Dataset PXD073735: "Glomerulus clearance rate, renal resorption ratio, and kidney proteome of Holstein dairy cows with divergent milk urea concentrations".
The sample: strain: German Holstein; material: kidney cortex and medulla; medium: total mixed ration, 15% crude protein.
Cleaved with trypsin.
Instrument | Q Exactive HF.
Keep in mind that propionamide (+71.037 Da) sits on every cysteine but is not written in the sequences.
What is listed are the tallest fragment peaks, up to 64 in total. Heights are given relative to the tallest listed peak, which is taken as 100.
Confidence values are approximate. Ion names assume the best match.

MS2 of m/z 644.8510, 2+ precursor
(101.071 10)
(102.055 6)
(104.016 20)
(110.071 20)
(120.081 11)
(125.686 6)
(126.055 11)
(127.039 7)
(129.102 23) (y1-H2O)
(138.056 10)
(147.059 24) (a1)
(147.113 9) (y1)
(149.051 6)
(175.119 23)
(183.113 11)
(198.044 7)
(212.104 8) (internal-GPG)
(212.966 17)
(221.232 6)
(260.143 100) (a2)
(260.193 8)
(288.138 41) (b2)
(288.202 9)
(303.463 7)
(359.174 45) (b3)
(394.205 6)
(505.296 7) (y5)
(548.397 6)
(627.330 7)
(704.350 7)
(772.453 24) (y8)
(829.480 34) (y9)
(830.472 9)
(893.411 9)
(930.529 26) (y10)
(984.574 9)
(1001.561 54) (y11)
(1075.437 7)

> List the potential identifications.
CLATGPGIASTVK
Chance of being right: 99%

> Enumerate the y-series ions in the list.
y1, y5, y8, y9, y10 and y11.

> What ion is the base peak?
Ion a2 is the peak at m/z 260.143: the first 2 residues (CL), charge 1+, minus CO.